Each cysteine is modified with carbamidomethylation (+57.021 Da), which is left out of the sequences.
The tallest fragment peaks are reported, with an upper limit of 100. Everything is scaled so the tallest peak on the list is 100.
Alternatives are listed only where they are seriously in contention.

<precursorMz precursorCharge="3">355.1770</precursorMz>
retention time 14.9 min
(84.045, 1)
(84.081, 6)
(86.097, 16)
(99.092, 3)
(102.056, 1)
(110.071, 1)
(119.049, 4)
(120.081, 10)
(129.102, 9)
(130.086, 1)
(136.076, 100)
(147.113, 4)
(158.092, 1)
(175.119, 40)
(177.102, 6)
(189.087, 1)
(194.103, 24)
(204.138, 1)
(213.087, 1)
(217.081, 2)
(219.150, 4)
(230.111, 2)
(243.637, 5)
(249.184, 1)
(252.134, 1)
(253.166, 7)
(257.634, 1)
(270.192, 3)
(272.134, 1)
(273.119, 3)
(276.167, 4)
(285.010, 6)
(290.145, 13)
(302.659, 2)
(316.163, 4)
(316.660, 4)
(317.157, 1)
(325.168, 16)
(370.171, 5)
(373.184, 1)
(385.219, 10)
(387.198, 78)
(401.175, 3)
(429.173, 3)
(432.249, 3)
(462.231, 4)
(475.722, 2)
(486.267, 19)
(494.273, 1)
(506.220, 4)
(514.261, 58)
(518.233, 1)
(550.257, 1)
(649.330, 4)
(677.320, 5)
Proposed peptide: IRDEYPDR (very high)
PTMs: none
Molecular formula: C45H70N14O16
Error: -0.2 ppm
Matched intensity: 77%
Bond coverage: 7 of 7
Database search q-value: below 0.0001
Measured neutral mass: 1062.509 Da
Order not shown by the fragments: none
Identified fragments: y1 = 175.119 | y2 = 290.145 | y3 = 387.198 | y3(2+) = 194.103 | y4 = 550.257 | y7(2+) = 475.722 | b2 = 270.192 | b3 = 385.219 | b4 = 514.261 | b4(2+) = 257.634 | b5 = 677.320 | y1-NH3 = 158.092 | y2-H2O = 272.134 | y2-NH3 = 273.119 | y3-NH3 = 370.171 | b2-NH3 = 253.166 | a4 = 486.267 | a5 = 649.330 | int(PD) = 213.087 | int(RDE) = 401.175 | E-H2O immonium = 84.045 | L/I immonium = 86.097 | E immonium = 102.056 | Y immonium = 136.076

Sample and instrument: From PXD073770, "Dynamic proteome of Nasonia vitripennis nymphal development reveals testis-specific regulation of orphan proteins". organism=Nasonia vitripennis. Proteolysis: trypsin. Spectra from Q Exactive HF.